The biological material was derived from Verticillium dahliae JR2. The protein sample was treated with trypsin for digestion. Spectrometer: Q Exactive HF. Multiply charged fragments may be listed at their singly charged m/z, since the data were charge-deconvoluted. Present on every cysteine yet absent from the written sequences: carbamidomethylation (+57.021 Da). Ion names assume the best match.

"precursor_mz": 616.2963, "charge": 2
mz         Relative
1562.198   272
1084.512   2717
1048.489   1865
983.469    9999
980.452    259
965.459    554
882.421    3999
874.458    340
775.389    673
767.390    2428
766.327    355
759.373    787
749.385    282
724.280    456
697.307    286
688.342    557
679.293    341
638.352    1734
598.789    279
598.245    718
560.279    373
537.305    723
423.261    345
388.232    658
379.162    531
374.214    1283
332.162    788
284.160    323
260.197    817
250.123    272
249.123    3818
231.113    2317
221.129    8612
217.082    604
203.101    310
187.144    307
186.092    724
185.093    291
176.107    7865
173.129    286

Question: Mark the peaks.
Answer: 185.093 [int(TT-H2O)] | 203.101 [int(TT)] | 217.082 [int(TD)] | 221.129 [a2] | 231.113 [b2-H2O] | 249.123 [b2] | 260.197 [y2] | 332.162 [b3-H2O] | 379.162 [int(TNY)] | 423.261 [y3] | 537.305 [y4] | 638.352 [y5] | 749.385 [y6-H2O] | 767.390 [y6] | 882.421 [y7] | 965.459 [y8-H2O] | 983.469 [y8] | 1084.512 [y9]

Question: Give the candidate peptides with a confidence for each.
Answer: FTTDETNYIK [firm, 99%]

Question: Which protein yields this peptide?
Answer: Acireductone dioxygenase (ADI1, A0A366Q775), residues 128 to 137.

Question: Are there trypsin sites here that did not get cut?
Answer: None.

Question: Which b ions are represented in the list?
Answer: b2.